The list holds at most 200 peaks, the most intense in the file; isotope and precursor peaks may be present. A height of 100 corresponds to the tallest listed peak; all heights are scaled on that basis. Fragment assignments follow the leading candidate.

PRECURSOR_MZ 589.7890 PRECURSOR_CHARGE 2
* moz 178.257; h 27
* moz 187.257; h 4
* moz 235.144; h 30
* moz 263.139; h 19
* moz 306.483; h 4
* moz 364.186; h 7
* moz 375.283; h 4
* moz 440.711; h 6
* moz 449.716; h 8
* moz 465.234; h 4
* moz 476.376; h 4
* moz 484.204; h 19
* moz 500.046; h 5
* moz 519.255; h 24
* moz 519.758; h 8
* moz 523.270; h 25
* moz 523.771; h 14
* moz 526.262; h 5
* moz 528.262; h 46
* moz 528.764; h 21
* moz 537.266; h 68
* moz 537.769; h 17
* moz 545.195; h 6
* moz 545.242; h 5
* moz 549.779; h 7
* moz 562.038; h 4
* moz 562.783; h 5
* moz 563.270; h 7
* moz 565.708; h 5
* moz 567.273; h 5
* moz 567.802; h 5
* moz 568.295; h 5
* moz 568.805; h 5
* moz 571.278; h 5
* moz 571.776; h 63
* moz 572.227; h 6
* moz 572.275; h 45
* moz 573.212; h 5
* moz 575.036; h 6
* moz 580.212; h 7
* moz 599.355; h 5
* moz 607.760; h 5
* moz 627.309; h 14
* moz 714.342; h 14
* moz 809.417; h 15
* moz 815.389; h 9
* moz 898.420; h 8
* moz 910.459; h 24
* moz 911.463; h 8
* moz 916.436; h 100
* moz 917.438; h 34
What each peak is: y4 = 526.262, y5 = 627.309, y6 = 714.342, y7 = 815.389, y8 = 916.436, b2 = 263.139, b3 = 364.186, b4 = 465.234, b7 = 809.417, b8 = 910.459, b9^2 = 537.266, y8-H2O = 898.420, y8-H2O^2 = 449.716, b9-H2O^2 = 528.262, a2 = 235.144, b9-H2O^2 M+1 = 528.764, b9^2 M+1 = 537.769, b8 M+1 = 911.463, y8 M+1 = 917.438
Leading candidate: YVTTSTRTYS
Confidence in the match: 99%
Not ruled out: none
Elemental formula: C51H79N13O19
Mass error: +1.6 ppm
Cleavages seen: 8 of 9
Source protein: Vimentin (VIM, P08670)
Residues: 30-39
Protein's organism: Homo sapiens
Observed mass: 1177.563 Da
Residues the ladder does not order: Y1-V2

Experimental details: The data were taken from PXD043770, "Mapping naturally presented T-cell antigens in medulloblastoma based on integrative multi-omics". Species: Homo sapiens. The sample: material: brain tumor tissue; clinical group: medulloblastoma; extract: HLA class I immunoprecipitation (W6/32). Peptides analyzed as is, no protease digest. The fragmentation method was CID, and the measurements were made on Orbitrap Fusion Lumos.